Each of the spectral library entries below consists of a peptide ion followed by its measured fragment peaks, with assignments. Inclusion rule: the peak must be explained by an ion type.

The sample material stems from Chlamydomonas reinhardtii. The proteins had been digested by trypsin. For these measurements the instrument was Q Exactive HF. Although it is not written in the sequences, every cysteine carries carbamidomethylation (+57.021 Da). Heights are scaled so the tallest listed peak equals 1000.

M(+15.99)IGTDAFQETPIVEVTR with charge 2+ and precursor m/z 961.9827
(120.080,22) <immonium F>
(175.118,34) <y1>
(233.132,88) <a2>
(261.126,47) <b2>
(375.237,65) <y3>
(813.484,362) <y7>
(914.525,647) <y8>
(1043.576,1000) <y9>
(1171.629,600) <y10>
(1318.696,735) <y11>
How sure: 99%

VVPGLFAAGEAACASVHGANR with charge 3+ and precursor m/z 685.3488
(120.081,77) <immonium F>
(171.149,83) <a2>
(175.119,94) <y1>
(258.109,92) <int AGE>
(268.166,402) <int PGL>
(329.146,109) <int AAGE>
(367.235,57) <int VPGL>
(415.234,152) <int PGLF>
(417.219,177) <y4>
(554.278,471) <y5>
(650.291,193) <y13²⁺>
(740.381,541) <y7>
(811.418,797) <y8>
(971.447,989) <y9>
(1042.486,1000) <y10>
(1113.515,649) <y11>
(1299.584,782) <y13>
(1441.648,363) <y15>
How sure: 99%